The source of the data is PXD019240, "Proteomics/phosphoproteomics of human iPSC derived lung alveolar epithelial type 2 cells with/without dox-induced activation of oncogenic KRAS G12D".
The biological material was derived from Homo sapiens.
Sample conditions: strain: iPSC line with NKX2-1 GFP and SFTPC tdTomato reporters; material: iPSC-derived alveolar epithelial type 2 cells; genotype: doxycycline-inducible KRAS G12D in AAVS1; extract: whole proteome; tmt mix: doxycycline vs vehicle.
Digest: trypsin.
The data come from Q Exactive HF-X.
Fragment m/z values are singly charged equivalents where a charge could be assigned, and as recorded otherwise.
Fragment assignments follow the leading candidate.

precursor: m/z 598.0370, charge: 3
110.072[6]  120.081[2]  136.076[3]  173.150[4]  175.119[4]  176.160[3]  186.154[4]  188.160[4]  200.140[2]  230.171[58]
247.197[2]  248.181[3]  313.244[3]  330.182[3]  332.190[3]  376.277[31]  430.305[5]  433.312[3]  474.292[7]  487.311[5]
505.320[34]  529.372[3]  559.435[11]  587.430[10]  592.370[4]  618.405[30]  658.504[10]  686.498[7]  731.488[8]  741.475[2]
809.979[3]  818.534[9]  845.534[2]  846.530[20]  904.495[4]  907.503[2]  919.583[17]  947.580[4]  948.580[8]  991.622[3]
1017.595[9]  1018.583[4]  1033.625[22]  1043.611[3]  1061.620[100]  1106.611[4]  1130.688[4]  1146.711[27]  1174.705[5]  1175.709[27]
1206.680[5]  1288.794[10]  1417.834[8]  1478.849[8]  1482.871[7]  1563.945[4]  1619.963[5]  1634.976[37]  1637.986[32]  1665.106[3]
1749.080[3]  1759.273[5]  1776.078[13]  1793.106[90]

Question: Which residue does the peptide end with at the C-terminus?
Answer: The residue is lysine (K).

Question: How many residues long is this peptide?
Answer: Its length is 9 residues.

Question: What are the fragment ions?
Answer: y1+ 376.277 | y2+ 505.320 | y3+ 618.405 | y4+ 731.488 | y5+ 845.534 | y7+ 1106.611 | b1+ 587.430 | b2+ 686.498 | b3+ 846.530 | b4+ 947.580 | b4++ 474.292 | b5+ 1061.620 | b6+ 1174.705 | y2-H2O+ 487.311 | b5-H2O+ 1043.611 | a1+ 559.435 | a2+ 658.504 | a3+ 818.534 | a4+ 919.583 | a5+ 1033.625 | a6+ 1146.711 | whole tag 230.171

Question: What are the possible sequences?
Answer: [+229.1629]-K[+229.1629]VC[+57.0215]TNIIEK[+229.1629]
Probability: 99%

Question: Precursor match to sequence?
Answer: Theory gives m/z 598.0372; the error is then -0.3 ppm.